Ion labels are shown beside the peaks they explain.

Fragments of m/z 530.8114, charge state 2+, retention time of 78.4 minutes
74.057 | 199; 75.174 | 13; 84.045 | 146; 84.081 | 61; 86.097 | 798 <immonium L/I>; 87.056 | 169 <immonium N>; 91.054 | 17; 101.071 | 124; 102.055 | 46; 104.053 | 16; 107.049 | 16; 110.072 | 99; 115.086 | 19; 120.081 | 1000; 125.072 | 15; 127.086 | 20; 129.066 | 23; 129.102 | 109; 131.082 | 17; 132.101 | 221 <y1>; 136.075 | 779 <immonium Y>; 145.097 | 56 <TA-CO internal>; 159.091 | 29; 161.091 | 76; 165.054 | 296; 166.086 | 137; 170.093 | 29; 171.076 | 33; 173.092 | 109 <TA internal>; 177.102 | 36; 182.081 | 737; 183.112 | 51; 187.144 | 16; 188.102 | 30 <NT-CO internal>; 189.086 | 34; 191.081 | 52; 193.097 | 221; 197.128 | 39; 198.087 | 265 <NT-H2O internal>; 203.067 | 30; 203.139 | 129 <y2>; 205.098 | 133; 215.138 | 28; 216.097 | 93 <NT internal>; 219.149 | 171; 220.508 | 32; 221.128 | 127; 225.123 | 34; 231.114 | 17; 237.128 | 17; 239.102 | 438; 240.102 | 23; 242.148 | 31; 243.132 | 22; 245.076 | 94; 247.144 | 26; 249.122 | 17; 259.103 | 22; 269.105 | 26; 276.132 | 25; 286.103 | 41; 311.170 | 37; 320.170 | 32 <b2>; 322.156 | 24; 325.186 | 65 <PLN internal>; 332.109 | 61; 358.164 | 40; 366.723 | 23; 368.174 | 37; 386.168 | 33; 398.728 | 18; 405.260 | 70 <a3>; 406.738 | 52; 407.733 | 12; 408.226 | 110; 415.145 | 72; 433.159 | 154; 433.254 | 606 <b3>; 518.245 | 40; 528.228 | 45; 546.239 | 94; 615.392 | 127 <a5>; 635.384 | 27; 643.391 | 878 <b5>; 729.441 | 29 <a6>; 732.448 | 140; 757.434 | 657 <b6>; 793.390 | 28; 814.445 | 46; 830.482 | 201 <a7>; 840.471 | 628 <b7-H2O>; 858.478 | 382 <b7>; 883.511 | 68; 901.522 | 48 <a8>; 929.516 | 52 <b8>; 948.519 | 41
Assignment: RYLPLNTAL (prob. 0.99)
Mods: none
Matched intensity: 51%
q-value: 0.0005
Neutral mass: 1059.608 Da

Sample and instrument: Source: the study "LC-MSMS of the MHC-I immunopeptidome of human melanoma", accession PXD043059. Organism of origin: Homo sapiens. The sample: extract: MHC class I immunoprecipitated peptides. The peptides were not produced by a protease digestion step. The instrument used was orbitrap.